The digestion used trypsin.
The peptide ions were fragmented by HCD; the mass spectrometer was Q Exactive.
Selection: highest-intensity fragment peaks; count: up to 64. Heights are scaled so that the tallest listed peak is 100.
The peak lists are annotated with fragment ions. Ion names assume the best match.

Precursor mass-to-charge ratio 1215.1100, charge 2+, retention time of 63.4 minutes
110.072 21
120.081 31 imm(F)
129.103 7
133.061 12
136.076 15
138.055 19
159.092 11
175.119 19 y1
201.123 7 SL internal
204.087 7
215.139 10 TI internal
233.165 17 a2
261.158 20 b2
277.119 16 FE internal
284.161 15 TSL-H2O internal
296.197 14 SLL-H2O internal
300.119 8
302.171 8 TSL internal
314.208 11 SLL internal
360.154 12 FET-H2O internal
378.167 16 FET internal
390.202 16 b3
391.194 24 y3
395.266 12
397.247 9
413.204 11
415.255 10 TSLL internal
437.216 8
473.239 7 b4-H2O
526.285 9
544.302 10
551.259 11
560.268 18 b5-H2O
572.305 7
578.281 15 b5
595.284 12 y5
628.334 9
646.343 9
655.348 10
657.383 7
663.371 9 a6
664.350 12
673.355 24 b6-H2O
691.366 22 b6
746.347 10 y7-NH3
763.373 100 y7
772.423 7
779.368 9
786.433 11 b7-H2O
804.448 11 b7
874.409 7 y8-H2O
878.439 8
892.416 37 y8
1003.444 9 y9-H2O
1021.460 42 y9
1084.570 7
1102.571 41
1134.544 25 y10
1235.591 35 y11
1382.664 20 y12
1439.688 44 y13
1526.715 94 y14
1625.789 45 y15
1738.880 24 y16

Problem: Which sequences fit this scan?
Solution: LFETSLLVSGFTIEEPAGFSER 0.99

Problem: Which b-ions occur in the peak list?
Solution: b2, b3, b5, b6 and b7.

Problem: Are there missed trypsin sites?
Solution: No missed cleavages.

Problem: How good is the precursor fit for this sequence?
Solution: m/z (calc) = 1215.1154; error = -4.4 ppm.

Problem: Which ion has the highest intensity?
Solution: That peak, m/z 763.373, is y7: the last 7 residues (PAGFSER), charge 1+.